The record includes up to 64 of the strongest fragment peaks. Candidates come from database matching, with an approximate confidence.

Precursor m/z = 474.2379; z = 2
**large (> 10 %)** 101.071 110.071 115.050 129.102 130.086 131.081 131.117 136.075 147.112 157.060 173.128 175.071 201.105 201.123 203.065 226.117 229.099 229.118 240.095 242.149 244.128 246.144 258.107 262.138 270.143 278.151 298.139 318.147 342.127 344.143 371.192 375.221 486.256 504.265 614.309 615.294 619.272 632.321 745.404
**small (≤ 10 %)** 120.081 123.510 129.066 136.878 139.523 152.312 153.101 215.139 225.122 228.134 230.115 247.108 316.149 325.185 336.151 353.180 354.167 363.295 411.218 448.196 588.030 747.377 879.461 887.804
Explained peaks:
147.112: y(1)+
262.138: y(2)+
375.221: y(3)+
504.265: y(4)+
632.321: y(5)+
745.404: y(6)+
203.065: b(2)+
316.149: b(3)+
129.102: y(1)-H2O+
130.086: y(1)-NH3+
244.128: y(2)-H2O+
486.256: y(4)-H2O+
614.309: y(5)-H2O+
615.294: y(5)-NH3+
298.139: b(3)-H2O+
175.071: a(2)+
201.123: int. DI-CO
229.118: int. DI
230.115: int. QE-CO
240.095: int. QE-H2O
242.149: int. IQ
258.107: int. QE
353.180: int. IQE-H2O
371.192: int. IQE
101.071: Q immonium
First choice: SDIQEIDK
Chance of being right: 0.99
Modified residues: none
Precursor error: +0.5 ppm
Backbone bonds with an ion: 6 of 7
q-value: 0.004
Order not fixed by the main ion series: S1-D2

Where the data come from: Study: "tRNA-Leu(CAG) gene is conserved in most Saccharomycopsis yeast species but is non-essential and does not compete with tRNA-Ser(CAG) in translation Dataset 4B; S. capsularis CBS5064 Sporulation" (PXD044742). The sample derives from Saccharomycopsis capsularis. The protease used was trypsin. The data come from Q Exactive. These are deconvoluted peaks, so an ion of higher charge, the precursor included, can appear at its 1+ m/z.